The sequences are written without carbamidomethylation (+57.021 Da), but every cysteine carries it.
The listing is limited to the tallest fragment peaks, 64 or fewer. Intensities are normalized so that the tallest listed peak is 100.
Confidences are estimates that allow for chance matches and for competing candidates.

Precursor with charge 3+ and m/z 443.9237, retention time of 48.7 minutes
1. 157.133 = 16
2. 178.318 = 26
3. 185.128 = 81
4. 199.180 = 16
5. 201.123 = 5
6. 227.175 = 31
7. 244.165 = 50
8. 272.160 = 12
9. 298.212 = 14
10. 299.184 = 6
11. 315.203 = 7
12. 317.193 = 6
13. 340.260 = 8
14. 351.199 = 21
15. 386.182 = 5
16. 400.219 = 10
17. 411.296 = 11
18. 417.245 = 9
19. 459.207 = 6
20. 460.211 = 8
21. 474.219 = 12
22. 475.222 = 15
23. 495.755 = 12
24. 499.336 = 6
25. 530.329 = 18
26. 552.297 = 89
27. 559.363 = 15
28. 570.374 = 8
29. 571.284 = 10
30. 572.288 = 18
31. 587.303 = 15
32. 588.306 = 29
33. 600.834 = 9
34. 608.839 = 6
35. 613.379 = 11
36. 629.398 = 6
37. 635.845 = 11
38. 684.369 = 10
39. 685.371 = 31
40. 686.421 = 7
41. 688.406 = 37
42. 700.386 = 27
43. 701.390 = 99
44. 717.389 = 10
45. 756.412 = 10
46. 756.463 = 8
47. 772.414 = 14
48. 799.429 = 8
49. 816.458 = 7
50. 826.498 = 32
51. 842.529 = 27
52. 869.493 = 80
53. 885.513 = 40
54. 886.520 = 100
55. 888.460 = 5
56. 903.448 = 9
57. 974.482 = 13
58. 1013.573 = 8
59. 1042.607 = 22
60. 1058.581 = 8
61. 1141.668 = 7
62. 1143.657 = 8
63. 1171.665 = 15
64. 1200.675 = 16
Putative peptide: LLLAMERPTTGK, near certain
Mods: none
Molecular formula: C58H104N16O17S
Calculated monoisotopic mass: 1328.7486 Da
Share of listed intensity explained: 25%
Backbone bonds with an ion: 9 of 11
Observed mass: 1328.749 Da
Order not fixed by the main ion series: R7-T9
Peak labels: 495.755 is y9 2+, 552.297 is y10 2+, 608.839 is y11 2+, 772.414 is z7, 903.448 is z8, 974.482 is z9, 227.175 is b2, 340.260 is b3, 411.296 is b4, 559.363 is c5, 688.406 is c6, 1042.607 is c9, 1143.657 is c10, 1200.675 is c11, 199.180 is a2, 298.212 is internal LLA
Probable second peptide in the scan: NGKEVTAVIELR/3 at m/z 443.59, with 417.245 is y3, 530.329 is y4, 629.398 is y5, 799.429 is b8

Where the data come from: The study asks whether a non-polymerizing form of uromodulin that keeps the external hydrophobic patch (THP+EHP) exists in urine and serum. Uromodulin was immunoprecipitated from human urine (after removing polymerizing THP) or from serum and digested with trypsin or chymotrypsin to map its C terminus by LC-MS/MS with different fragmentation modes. Protease: trypsin. Fragmentation type: EThcD.